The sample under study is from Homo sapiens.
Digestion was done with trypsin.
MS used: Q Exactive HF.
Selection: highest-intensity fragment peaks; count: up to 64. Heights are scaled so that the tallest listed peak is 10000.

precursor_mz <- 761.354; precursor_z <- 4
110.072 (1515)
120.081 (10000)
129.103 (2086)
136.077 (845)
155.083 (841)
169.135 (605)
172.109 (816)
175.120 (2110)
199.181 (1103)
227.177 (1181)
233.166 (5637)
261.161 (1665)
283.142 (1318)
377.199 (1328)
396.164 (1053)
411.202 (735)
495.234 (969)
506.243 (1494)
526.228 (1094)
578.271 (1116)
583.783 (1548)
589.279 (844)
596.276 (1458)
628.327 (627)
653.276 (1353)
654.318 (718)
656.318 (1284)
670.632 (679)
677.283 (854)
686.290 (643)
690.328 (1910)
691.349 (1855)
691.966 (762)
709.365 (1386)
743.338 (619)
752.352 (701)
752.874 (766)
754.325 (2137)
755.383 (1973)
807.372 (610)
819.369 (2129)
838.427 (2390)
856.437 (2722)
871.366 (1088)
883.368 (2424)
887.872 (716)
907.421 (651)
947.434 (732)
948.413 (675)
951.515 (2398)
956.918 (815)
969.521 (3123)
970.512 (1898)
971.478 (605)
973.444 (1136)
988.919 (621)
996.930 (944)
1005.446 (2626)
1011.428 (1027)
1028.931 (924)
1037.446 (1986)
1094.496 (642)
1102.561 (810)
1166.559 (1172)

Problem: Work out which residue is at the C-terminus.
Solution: R, arginine.

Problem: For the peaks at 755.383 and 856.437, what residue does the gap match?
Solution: Measured gap 101.054 versus residue mass 101.048: a match to threonine (T).

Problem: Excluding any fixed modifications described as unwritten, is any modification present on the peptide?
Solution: Yep: oxidation on M17 and oxidation on M22.

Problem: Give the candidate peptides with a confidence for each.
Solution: FLSNGHVTIPGQQDKDM(+15.99)FQETM(+15.99)EAMR
Confidence: 98%

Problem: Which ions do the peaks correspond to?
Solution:
110.072	imm H
120.081	imm F
155.083	internal-PG
175.120	y1
233.166	a2
261.161	b2
283.142	internal-PGQ
377.199	y3
396.164	internal-SNGH
411.202	internal-PGQQ
506.243	y4
526.228	internal-PGQQD
589.279	y5-CH4SO
628.327	a6
653.276	y5
656.318	b6
690.328	y6-CH4SO
691.966	y17^3
754.325	y6
755.383	b7
819.369	y7-CH4SO
838.427	b8-H2O
856.437	b8
883.368	y7
887.872	y14-NH3^2
947.434	y8-CH4SO
951.515	b9-H2O
956.918	y16-CH4SO^2
969.521	b9
988.919	y16^2
1005.446	y17-CH4SO^2
1011.428	y8
1028.931	y17-NH3^2
1037.446	y17^2
1094.496	y9-CH4SO

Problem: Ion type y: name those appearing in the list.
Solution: y1, y3, y4, y5, y6, y7, y8, y16 and y17.

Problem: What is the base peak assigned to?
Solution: m/z 120.081, ion imm F, the immonium ion of phenylalanine.

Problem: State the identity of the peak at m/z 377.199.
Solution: The signal at m/z 377.199 is annotated y3: the last 3 residues (AMR), charge 1+.